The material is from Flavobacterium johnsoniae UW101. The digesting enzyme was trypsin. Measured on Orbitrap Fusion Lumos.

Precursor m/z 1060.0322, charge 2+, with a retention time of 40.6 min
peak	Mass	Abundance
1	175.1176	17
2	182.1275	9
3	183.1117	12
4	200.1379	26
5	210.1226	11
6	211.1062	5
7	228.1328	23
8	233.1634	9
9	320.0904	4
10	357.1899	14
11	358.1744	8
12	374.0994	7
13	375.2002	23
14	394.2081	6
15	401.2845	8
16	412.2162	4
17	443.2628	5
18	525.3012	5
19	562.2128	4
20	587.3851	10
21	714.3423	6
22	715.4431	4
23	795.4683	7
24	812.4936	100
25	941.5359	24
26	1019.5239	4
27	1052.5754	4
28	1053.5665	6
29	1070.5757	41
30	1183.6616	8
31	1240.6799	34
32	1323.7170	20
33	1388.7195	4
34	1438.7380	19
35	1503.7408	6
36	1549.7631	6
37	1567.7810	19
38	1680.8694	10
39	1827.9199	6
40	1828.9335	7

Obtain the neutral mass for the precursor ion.
2118.050 Da. Working: subtract the proton mass 1.00728 from the m/z, then multiply by 2.

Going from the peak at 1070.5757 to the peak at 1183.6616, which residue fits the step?
The two peaks differ by 113.0859; this matches leucine or isoleucine (L/I), residue mass 113.0841.

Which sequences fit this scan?
* QVFLEDM[+15.9949]GLEEPGASVLIR (confidence 0.99)

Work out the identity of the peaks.
y1+ = 175.12; a2+ = 200.14; b2-H2O+ = 210.12; b2-NH3+ = 211.11; b2+ = 228.13; DM[+15.9949]G internal = 320.09; b3-H2O+ = 357.19; b3-NH3+ = 358.17; b3+ = 375.20; y3+ = 401.28; PGASV internal = 412.22; PGASVL internal = 525.30; y5+ = 587.39; b6-H2O+ = 714.34; y7+ = 715.44; y8-NH3+ = 795.47; y8+ = 812.49; y9+ = 941.54; y10-H2O+ = 1052.58; y10+ = 1070.58; y11+ = 1183.66; y12+ = 1240.68; y13-CH4SO+ = 1323.72; y14-CH4SO+ = 1438.74; y15-CH4SO+ = 1567.78; y16-CH4SO+ = 1680.87

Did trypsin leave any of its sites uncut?
No site was missed.

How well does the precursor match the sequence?
Against the calculated m/z of 1060.0406, the error is -8.0 ppm.

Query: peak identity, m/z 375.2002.
The identity of the m/z 375.2002 peak is b3+: the first 3 residues (QVF), charge 1+.